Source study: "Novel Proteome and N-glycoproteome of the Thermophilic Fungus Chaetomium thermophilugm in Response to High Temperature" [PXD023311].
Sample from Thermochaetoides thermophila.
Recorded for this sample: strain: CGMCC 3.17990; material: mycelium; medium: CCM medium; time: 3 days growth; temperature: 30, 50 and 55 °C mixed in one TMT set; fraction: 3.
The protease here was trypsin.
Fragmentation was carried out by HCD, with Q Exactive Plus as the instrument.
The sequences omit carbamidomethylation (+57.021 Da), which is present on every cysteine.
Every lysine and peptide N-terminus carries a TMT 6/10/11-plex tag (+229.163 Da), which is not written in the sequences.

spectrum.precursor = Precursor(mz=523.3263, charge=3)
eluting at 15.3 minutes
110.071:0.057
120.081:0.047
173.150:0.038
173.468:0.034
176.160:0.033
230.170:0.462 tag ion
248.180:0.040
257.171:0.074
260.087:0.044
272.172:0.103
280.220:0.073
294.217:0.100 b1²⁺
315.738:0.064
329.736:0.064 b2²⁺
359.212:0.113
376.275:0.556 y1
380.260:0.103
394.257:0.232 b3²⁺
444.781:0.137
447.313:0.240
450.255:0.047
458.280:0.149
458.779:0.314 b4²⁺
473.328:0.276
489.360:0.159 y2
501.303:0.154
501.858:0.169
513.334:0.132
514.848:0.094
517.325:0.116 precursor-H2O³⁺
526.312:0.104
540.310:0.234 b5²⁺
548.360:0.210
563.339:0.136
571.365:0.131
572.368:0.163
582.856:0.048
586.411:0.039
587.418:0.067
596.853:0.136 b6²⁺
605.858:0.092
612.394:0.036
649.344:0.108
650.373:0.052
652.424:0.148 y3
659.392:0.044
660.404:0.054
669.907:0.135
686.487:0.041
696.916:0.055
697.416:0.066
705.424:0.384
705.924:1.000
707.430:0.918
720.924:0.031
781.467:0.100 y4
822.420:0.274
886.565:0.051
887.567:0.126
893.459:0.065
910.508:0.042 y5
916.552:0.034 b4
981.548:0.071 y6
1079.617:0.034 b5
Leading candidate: KAEEYLK (confident)
Modified residues: only the fixed ones
Elemental formula: C64[13C]12H125N12[15N]3O19
Calculated mass: 1566.9590 Da
Error: -1.2 ppm
Intensity explained: 30%
Protein's organism: Chaetomium thermophilum
Order taken from the database: none